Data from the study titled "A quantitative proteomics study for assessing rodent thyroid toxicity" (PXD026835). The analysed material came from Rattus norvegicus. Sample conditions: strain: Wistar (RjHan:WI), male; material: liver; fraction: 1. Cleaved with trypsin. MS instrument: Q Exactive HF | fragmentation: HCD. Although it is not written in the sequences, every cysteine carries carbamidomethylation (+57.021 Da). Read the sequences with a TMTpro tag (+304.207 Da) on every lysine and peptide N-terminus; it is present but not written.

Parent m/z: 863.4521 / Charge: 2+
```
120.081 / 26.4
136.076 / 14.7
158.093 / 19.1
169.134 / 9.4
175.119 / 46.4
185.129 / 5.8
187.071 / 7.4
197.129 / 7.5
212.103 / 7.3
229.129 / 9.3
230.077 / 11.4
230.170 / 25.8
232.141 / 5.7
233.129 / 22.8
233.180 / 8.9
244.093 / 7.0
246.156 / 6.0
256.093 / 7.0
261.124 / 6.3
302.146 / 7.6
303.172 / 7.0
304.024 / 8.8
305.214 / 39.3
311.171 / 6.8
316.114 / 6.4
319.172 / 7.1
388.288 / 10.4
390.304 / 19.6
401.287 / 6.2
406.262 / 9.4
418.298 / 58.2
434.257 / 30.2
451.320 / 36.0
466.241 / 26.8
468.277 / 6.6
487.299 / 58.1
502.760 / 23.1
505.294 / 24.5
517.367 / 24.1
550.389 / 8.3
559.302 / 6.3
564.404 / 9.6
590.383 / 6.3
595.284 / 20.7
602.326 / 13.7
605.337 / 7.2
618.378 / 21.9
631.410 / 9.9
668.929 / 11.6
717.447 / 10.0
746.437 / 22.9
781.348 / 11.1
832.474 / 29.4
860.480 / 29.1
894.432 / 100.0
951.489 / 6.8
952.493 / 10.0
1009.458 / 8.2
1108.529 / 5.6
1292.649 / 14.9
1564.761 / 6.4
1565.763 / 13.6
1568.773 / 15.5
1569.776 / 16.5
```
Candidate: EALVDLGEEFSGR
Confidence in the match: confident, 99%
Elemental formula: C69[13C]7H121N17[15N]2O26; Theoretical neutral mass: 1724.8906 Da; Explained intensity: 44%; Bonds covered: 11 of 12; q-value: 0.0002; Order not shown by the fragments: G7-E8
Peak annotations: 120.081 immonium F; 158.093 y1-NH3; 175.119 y1; 232.141 y2; 302.146 y3-NH3; 305.214 intact tag; 316.114 GEE internal; 319.172 y3; 406.262 a1; 434.257 b1; 466.241 y4; 505.294 b2; 590.383 a3; 595.284 y5; 618.378 b3; 717.447 b4; 781.348 y7; 832.474 b5; 894.432 y8; 1009.458 y9; 1108.529 y10; 1292.649 y12